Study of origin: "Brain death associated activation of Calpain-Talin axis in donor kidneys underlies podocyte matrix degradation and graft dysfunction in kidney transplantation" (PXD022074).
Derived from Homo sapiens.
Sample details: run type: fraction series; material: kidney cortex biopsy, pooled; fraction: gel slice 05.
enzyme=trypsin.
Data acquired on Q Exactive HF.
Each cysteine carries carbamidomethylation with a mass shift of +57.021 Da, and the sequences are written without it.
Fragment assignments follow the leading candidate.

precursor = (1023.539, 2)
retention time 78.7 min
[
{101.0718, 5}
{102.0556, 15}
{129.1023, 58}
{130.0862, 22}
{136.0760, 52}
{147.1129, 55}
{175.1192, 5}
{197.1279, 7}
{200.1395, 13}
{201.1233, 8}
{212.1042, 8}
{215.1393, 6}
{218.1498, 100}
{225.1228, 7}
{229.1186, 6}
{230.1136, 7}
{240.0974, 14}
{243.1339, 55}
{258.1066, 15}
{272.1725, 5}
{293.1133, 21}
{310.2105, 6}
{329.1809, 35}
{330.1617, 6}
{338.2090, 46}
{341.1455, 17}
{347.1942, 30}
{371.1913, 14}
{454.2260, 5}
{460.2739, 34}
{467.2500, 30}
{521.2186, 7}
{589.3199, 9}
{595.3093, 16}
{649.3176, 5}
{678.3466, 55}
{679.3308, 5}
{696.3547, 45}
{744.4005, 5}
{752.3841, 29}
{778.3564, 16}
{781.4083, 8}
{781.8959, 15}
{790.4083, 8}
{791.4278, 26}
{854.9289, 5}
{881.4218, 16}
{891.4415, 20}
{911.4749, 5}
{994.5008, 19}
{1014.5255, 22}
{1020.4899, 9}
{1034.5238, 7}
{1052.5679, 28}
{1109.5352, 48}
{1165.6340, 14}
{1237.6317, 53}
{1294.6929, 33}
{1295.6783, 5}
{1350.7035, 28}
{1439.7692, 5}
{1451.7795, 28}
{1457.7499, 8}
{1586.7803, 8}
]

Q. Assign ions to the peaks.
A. Imm-Q (101.0718); Imm-E (102.0556); y1-H2O (129.1023); y1-NH3 (130.0862); Imm-Y (136.0760); y1 (147.1129); a2 (197.1279); y2-H2O (200.1395); y2-NH3 (201.1233); internal QT-H2O (212.1042); internal TL (215.1393); y2 (218.1498); b2 (225.1228); internal DL (229.1186); internal QT (230.1136); internal EQ-H2O (240.0974); internal LE (243.1339); internal EQ (258.1066); internal EY (293.1133); a3 (310.2105); y3-H2O (329.1809); y3-NH3 (330.1617); b3 (338.2090); y3 (347.1942); internal LEQ (371.1913); y4 (460.2739); b4 (467.2500); y5 (589.3199); b5 (595.3093); b6-H2O (678.3466); b6-NH3 (679.3308); b6 (696.3547); y6 (752.3841); y13-H2O++ (781.4083); y13-NH3++ (781.8959); y13++ (790.4083); b7-H2O (791.4278); y14++ (854.9289); y7 (881.4218); y15++ (911.4749); y8 (994.5008); precursor-H2O++ (1014.5255); b9 (1052.5679); y9 (1109.5352); b10 (1165.6340); y10 (1237.6317); b11 (1294.6929); y11 (1350.7035); y12 (1451.7795); b12 (1457.7499); b13 (1586.7803)

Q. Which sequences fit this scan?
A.
#1 (-17.03)-QLLEQTLKDLEYELEAK (0.99)

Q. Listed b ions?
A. b2, b3, b4, b5, b6, b9, b10, b11, b12 and b13.

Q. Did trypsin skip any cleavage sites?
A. Cleavage did not occur after K8; the total is 1.